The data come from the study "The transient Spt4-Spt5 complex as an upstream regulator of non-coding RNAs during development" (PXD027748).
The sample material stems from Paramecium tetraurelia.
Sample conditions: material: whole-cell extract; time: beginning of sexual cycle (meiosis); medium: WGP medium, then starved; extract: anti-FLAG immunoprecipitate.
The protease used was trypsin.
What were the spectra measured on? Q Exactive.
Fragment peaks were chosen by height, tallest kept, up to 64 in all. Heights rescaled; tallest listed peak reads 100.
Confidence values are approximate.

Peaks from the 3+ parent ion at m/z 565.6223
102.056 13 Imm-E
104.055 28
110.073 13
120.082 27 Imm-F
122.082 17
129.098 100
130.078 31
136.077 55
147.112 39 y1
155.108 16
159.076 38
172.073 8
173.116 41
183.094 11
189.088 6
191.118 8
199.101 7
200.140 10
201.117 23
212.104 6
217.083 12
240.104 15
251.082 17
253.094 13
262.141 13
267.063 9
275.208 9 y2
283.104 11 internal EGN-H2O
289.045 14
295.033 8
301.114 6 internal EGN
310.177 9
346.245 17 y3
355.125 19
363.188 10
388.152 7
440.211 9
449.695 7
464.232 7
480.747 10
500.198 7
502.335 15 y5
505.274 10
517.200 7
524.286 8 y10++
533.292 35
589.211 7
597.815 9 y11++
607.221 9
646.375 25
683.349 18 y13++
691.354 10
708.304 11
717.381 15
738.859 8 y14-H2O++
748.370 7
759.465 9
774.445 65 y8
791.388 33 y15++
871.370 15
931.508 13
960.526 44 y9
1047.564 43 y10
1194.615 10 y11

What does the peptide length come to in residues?
It has 16 residues.

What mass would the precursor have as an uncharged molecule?
1693.845 Da, the result of (m/z minus 1.00728) times 3.

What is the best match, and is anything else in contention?
LSEGNFSWGSQGVAKK
Conf.: confident